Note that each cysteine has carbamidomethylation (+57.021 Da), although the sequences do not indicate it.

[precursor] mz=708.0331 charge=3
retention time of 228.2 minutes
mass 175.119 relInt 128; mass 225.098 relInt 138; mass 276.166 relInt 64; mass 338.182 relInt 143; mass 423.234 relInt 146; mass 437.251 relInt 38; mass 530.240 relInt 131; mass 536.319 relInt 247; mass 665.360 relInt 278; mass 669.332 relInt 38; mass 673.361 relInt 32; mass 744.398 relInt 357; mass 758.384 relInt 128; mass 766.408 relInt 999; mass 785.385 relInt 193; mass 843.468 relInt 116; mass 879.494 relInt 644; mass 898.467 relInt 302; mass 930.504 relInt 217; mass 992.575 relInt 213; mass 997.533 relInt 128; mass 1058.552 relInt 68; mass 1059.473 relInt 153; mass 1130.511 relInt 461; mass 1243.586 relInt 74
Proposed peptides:
1) SHIVSYAEDGALLTELFTR | confident
Mods: none
Elemental formula: C95H148N24O31
Matched intensity: 74%
Protein: Amino-acid acetyltransferase (argA, P0A0Z9)
Location: 255-273
Measured neutral mass: 2121.077 Da
Order not shown by the fragments: S1-H2, S5-A7, E8-G10
Peak assignments: 175.12 is y(1) | 225.10 is b(2) | 276.17 is y(2) | 338.18 is b(3) | 423.23 is y(3) | 437.25 is b(4) | 530.24 is b(10)++ | 536.32 is y(4) | 665.36 is y(5) | 669.33 is b(6)-H2O | 758.38 is b(7) | 766.41 is y(6) | 879.49 is y(7) | 992.58 is y(8) | 1059.47 is b(10) | 1130.51 is b(11) | 1243.59 is b(12)

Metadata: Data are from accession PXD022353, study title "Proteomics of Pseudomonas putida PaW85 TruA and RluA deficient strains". The sample was prepared from Pseudomonas putida KT2440. The sample: strain: PaW85 (KT2440 isogenic); material: whole cells; genotype: rluA deletion; medium: M9 glucose + casamino acids; time: mid-log phase. enzyme=trypsin. The mass spectrometer used for acquisition was LTQ Orbitrap XL.